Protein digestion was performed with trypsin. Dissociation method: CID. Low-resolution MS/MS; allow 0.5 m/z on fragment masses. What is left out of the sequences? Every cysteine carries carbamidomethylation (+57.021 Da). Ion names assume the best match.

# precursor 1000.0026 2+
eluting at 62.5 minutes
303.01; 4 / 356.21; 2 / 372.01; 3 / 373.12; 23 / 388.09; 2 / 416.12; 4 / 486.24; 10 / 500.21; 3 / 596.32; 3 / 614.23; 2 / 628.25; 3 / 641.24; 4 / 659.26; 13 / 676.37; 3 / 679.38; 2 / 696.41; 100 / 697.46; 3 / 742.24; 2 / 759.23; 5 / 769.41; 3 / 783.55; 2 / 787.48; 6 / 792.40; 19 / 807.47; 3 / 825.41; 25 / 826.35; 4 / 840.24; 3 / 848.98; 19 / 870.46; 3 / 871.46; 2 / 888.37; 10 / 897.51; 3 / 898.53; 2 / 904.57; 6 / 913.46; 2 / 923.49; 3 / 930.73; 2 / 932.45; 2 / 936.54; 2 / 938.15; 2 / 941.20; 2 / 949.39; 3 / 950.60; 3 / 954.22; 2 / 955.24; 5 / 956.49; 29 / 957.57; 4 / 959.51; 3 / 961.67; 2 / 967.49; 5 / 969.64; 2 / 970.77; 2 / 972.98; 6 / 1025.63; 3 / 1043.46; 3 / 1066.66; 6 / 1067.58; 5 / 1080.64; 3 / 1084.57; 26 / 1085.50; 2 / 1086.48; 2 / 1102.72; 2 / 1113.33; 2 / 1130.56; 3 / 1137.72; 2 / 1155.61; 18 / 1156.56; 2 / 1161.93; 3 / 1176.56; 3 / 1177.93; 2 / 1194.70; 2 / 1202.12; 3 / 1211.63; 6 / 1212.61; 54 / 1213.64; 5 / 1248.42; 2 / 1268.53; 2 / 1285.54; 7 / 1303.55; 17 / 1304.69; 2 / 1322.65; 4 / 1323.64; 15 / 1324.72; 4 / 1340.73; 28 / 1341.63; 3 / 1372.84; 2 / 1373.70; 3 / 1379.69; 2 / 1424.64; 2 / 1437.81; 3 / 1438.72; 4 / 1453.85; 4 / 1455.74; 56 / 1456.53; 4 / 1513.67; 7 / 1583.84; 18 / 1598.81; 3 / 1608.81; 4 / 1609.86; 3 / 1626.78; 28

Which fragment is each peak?
303.01 b2, 356.21 y3-17, 373.12 y3, 388.09 a3, 416.12 b3, 486.24 y4, 641.24 b5-18, 659.26 b5, 696.41 y6, 697.46 y6 M+1, 769.41 b6-18, 787.48 b6, 792.40 y14^2+, 807.47 y7-18, 825.41 y7, 848.98 y15^2+, 956.49 y8, 957.57 y8 M+1, 1043.46 b9, 1084.57 y9, 1085.50 y9 M+1, 1155.61 y10, 1212.61 y11, 1213.64 y11 M+1, 1285.54 b11-18, 1303.55 b11, 1304.69 b11 M+1, 1322.65 y12-18, 1323.64 y12-17, 1324.72 y12-17 M+1, 1340.73 y12, 1341.63 y12 M+1, 1438.72 y13-17, 1455.74 y13, 1513.67 b13, 1583.84 y14, 1598.81 a14, 1608.81 b14-18, 1626.78 b14

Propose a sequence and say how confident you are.
[+42.0106]-MEIKDQGAQMEPLLPTR
Confidence: 99%

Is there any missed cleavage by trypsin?
No cut occurred after K4, so the count is 1.

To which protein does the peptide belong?
Sodium-driven chloride bicarbonate exchanger (Slc4a10, Q5DTL9, Mus musculus), residues 1 to 17; the same sequence is also encoded elsewhere (other genes: 1).

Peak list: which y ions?
y3, y4, y6, y7, y8, y9, y10, y11, y12, y13, y14 and y15.

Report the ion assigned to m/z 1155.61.
Identity of m/z 1155.61: y10 - the last 10 residues (AQMEPLLPTR), charge 1+.